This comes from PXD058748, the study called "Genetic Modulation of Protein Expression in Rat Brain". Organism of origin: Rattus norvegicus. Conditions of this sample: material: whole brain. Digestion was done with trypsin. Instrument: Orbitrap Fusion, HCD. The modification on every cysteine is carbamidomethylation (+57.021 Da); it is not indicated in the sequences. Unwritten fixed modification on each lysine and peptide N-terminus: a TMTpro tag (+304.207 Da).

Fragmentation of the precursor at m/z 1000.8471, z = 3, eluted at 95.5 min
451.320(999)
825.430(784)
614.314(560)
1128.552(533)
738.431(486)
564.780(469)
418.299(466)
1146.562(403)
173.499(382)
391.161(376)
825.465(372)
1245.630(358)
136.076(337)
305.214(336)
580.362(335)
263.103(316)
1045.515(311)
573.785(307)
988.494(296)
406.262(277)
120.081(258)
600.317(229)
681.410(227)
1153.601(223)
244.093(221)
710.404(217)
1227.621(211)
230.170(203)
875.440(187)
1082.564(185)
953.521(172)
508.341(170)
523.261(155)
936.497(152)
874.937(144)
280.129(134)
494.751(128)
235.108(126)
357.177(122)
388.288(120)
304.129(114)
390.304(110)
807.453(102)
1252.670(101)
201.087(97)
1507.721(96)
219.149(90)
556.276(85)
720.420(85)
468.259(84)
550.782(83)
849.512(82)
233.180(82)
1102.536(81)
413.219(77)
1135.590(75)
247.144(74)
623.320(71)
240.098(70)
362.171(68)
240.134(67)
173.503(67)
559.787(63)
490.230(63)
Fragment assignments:
| m/z | ion |
|---|---|
| 451.320 | y1 |
| 825.430 | b4 |
| 1128.552 | b7-H2O |
| 738.431 | y4 |
| 418.299 | b1 |
| 1146.562 | b7 |
| 391.161 | internal-FDQ |
| 825.465 | y5 |
| 1245.630 | b8 |
| 136.076 | Imm-Y |
| 305.214 | cleaved tag |
| 580.362 | y2 |
| 263.103 | internal-FD |
| 1045.515 | b6 |
| 988.494 | b5 |
| 120.081 | Imm-F |
| 681.410 | y3 |
| 1153.601 | y8 |
| 244.093 | internal-DQ |
| 710.404 | b3 |
| 1227.621 | b8-H2O |
| 1082.564 | y7 |
| 953.521 | y6 |
| 936.497 | y6-NH3 |
| 235.108 | internal-FD-CO |
| 357.177 | internal-DQL |
| 390.304 | a1 |
| 807.453 | y5-H2O |
| 1252.670 | y9 |
| 201.087 | internal-AE |
| 1507.721 | b10 |
| 219.149 | internal-VF-CO |
| 720.420 | y4-H2O |
| 468.259 | y6-H2O 2+ |
| 1135.590 | y8-H2O |
| 247.144 | internal-VF |
| 362.171 | internal-VFD |
| 490.230 | internal-VFDQ |
Top hit: IYEDYGTVFDQLVAEQSGTEK
Probability: 99%
Next best: none
Precursor error: -2.2 ppm
Intensity explained: 69%
Bonds covered: 17 of 20
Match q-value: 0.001
Measured neutral mass: 2999.519 Da
Residues the ladder does not order: Y2-E3, F9-D10, Q11-L12